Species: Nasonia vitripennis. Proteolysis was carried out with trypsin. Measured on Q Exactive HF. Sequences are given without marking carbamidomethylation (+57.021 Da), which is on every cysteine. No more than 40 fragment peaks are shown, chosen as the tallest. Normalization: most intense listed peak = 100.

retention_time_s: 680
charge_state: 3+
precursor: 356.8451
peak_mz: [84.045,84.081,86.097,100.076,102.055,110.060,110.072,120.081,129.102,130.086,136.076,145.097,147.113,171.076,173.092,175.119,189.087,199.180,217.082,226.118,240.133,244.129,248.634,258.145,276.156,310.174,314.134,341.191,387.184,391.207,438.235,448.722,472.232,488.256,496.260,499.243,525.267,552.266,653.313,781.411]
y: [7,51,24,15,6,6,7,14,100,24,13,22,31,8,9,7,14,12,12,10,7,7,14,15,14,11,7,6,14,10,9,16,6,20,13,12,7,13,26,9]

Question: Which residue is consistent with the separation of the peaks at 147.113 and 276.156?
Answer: Measured gap 129.043 versus residue mass 129.043: a match to glutamate (E).

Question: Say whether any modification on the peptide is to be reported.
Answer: No modifications to list.

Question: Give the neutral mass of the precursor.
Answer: Neutral mass = 3 × (m/z − 1.00728) = 1067.513 Da.

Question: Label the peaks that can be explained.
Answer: 147.11 (y1) | 276.16 (y2) | 552.27 (y4) | 653.31 (y5) | 781.41 (y6) | 391.21 (y6²⁺) | 448.72 (y7²⁺) | 499.24 (y8²⁺) | 173.09 (b2) | 129.10 (y1-H2O) | 130.09 (y1-NH3) | 258.15 (y2-H2O) | 387.18 (y3-H2O) | 145.10 (a2) | 84.05 (immonium E-H2O) | 84.08 (immonium K-NH3) | 102.06 (immonium E) | 120.08 (immonium F)

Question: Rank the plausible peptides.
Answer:
* ATDKTFEEK 0.99

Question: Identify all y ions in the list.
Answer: y1, y2, y4, y5, y6, y7 and y8.